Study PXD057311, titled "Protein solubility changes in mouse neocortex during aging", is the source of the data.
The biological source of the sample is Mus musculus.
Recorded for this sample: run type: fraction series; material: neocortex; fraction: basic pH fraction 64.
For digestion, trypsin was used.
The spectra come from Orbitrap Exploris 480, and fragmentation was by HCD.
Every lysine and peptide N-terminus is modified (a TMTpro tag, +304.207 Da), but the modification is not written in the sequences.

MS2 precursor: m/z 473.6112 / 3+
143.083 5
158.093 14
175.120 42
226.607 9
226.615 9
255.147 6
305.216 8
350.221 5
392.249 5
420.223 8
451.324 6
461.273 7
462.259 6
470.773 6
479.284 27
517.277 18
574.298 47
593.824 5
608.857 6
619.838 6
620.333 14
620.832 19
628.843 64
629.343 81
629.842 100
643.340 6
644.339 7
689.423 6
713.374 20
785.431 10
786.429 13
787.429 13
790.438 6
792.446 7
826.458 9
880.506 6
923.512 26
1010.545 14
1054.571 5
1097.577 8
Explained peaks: 175.120 (y1 +R), 420.223 (y4 +GTS), 517.277 (y5 +P), 574.298 (y6 +G), 470.773 (y9 2+ +PLR), 392.249 (b1 +S), 479.284 (b2 +S), 689.423 (b4 +PL), 158.093 (y1-NH3), 713.374 (y7-NH3), 826.458 (y8-NH3), 923.512 (y9-NH3), 462.259 (y9-NH3 2+), 1010.545 (y10-NH3), 461.273 (b2-H2O), 305.216 (whole tag)
Call: SSPLRGPGTSR (prob. 99%)
Mods: only the fixed ones
Mass error: +10.9 ppm
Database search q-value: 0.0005